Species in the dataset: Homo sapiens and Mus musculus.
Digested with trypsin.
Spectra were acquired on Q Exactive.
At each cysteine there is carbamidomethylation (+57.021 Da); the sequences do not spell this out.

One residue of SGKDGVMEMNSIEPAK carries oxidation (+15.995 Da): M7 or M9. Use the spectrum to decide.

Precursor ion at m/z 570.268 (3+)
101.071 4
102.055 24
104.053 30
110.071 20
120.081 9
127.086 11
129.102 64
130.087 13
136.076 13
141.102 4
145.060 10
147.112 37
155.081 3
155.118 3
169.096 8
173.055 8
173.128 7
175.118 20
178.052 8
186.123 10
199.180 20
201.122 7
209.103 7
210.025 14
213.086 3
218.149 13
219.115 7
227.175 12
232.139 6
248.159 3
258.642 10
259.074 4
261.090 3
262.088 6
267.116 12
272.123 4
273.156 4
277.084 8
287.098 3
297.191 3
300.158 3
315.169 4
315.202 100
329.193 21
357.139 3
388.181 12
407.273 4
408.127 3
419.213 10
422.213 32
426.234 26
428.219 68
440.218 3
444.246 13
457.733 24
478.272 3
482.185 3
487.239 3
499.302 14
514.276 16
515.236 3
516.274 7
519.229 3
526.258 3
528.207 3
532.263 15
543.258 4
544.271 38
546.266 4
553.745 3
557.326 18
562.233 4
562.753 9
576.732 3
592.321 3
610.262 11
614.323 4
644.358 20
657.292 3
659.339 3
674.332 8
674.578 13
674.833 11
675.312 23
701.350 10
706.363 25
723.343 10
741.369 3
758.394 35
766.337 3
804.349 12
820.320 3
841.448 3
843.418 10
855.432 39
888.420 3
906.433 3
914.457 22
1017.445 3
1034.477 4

The modification sits at M9, so the peptide is SGKDGVMEM(ox)NSIEPAK. The assignment to M9 agrees with b7 at 675.312, b8 at 804.349 and y9 at 1034.477, while the assignment to M7 does not.

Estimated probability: 0.99
Explained peaks:
- 102.06: immonium E
- 104.05: immonium M
- 129.10: y1-18
- 130.09: y1-17
- 145.06: b2
- 147.11: y1
- 201.12: y2-17
- 218.15: y2
- 272.12: internal-DGV
- 273.16: b3
- 297.19: y3-18
- 315.20: y3
- 388.18: b4
- 408.13: internal-MEM(ox)
- 426.23: y4-18
- 444.25: y4
- 516.27: a6
- 526.26: b6-18
- 544.27: b6
- 557.33: y5
- 576.73: b11(2+)
- 644.36: y6
- 657.29: b7-18
- 675.31: b7
- 741.37: y7-17
- 758.39: y7
- 804.35: b8
- 888.42: y8-17
- 1017.45: y9-17
- 1034.48: y9
Probable co-eluting peptide: ILAHNNFVGR (2+, m/z 570.82): y1 175.12, b2 227.18, y2 232.14, y4 478.27, y5 592.32, y6 706.36, y7 843.42, y8 914.46